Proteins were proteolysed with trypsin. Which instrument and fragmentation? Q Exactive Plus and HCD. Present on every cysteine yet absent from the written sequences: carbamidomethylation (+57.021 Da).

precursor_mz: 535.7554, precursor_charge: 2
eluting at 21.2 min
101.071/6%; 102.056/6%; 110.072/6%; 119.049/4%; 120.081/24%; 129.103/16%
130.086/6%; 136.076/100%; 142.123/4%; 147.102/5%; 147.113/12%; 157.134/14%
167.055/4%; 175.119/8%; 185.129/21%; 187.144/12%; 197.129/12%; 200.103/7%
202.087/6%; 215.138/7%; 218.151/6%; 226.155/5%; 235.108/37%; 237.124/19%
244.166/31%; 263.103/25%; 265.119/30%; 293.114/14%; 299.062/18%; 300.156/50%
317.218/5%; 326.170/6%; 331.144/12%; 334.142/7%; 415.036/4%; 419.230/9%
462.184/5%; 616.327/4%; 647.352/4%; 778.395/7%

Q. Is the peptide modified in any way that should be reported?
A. Negative.

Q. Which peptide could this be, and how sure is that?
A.
1. YEMAQMVAK (confidence 0.99)

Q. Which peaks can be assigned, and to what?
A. Q immonium at 101.071, E immonium at 102.056, y1-H2O at 129.103, y1-NH3 at 130.086, Y immonium at 136.076, y1 at 147.113, y2 at 218.151, a2 at 265.119, b2 at 293.114, y3 at 317.218, int(MAQ) at 331.144, int(MAQM) at 462.184, y6 at 647.352, y7 at 778.395

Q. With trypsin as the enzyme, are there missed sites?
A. Count: 0.

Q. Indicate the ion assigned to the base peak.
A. It is Y immonium at m/z 136.076: the immonium ion of tyrosine.

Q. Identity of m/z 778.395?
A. The annotation at m/z 778.395 is y7, which stands for the last 7 residues (MAQMVAK), charge 1+.

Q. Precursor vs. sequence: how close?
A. Theoretical m/z = 535.7541, thus error = +2.4 ppm.